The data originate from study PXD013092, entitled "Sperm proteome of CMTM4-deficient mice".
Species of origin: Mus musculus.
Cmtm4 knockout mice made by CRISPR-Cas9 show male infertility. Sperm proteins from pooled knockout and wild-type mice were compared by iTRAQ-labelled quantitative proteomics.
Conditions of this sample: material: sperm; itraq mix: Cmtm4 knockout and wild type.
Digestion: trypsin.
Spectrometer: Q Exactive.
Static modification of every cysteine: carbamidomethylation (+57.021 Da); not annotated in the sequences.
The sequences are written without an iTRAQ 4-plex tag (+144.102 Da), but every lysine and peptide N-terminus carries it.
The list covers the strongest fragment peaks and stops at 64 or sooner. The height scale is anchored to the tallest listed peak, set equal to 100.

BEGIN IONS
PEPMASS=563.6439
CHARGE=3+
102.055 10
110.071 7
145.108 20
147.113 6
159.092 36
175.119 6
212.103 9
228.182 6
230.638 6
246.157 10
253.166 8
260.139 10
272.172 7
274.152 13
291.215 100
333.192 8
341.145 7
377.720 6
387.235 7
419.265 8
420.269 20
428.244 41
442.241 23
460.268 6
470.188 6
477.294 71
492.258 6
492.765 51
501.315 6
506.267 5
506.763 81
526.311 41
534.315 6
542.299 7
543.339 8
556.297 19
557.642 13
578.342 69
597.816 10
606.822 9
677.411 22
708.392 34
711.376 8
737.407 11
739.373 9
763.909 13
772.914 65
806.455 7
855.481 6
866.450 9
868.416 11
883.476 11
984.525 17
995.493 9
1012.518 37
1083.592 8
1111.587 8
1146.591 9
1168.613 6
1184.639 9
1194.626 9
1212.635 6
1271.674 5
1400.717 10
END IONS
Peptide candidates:
1. ELRPNEEVTWK | near certain, 99%
Modified residues: only the fixed ones
Chemical formula: C70[13C]6H121N19[15N]2O22
Calculated mass: 1687.9137 Da
Precursor error: -2.3 ppm
Backbone bonds with an ion: 9 of 10
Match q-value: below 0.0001
Explained peaks: 291.215 (y1), 506.763 (b7^2), 477.294 (y2), 578.342 (y3), 526.311 (b3-NH3), 1012.518 (b7), 159.092 (imm(W)), 708.392 (y10^2), 442.241 (b6^2), 677.411 (y4), 145.108 (tag ion), 556.297 (b8^2), 984.525 (a7), 557.642 (precursor-H2O^3), 274.152 (b1), 883.476 (b6), 737.407 (b5-NH3), 102.055 (imm(E)), 597.816 (b9-H2O^2), 246.157 (a1), 866.450 (b6-NH3), 606.822 (b9^2), 1194.626 (b9-H2O), 212.103 (internal-PN), 995.493 (b7-NH3), 1146.591 (y8), 1184.639 (a9), 1083.592 (a8), 543.339 (b3), 1111.587 (b8), 272.172 (b3^2), 806.455 (y5), 341.145 (internal-PNE), 387.235 (b2), 377.720 (b5^2), 470.188 (internal-PNEE), 1212.635 (b9), 460.268 (y2-NH3), 855.481 (a6), 230.638 (y2-NH3^2)